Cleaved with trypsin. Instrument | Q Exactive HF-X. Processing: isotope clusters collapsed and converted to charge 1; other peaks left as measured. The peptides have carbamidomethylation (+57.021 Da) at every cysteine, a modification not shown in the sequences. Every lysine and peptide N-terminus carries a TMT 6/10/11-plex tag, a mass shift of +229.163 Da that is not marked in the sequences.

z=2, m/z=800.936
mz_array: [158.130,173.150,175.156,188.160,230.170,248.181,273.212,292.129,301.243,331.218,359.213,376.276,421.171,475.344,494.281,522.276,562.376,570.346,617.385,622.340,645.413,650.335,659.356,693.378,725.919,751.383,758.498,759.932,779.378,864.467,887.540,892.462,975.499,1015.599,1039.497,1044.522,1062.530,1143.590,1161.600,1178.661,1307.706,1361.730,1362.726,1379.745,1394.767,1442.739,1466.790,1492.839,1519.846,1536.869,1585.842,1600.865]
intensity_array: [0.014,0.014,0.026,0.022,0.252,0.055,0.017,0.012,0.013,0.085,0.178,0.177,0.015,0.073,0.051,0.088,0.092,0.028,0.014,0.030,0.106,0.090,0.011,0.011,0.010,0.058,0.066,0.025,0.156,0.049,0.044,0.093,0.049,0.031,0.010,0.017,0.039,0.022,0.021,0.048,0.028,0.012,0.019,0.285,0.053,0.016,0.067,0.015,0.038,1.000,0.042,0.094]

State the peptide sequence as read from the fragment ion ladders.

With a charge of 2+, the precursor at m/z 800.936 amounts to 1599.857 Da as a neutral molecule.

y series, read from the C-terminus, beginning at water plus a proton (19.018):
y1 376.276: +357.258 = K(+229.16)
y2 475.344: +99.068 = V
y3 562.376: +87.032 = S
Intact peptide (MH+) less the final y ion: 1038.49 = an unread stretch

Starting from a proton (1.007), the b series reads from the N-terminus:
b1 359.213: +358.206 = E with the terminal +229.16
b2 522.276: +163.063 = Y
b3 650.335: +128.059 = Q
b4 779.378: +129.043 = E
b5 892.462: +113.084 = L/I
b6 1039.497: +147.035 = M(+15.99)
Difference between MH+ less water and the last b ion: 543.36 = a gap that may be K(+229.16) + W (this step gives no order)

For the matched peptide, EYQELM(+15.99)SVK, the calculated mass is 1599.858 Da. These steps cannot tell L from I.

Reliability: very strong
Annotated peaks: 230.170 = tag ion; 359.213 = b1; 376.276 = y1; 779.378 = b4; 645.413 = y4-CH4SO; 1600.865 = p; 892.462 = b5; 562.376 = y3; 650.335 = b3; 522.276 = b2; 331.218 = a1; 475.344 = y2; 758.498 = y5-CH4SO; 751.383 = a4; 494.281 = a2; 975.499 = b6-CH4SO; 864.467 = a5; 1178.661 = y8-CH4SO; 887.540 = y6-CH4SO; 1062.530 = b7-CH4SO; 1015.599 = y7-CH4SO; 622.340 = a3; 1161.600 = b8-CH4SO; 421.171 = internal YQE; 1039.497 = b6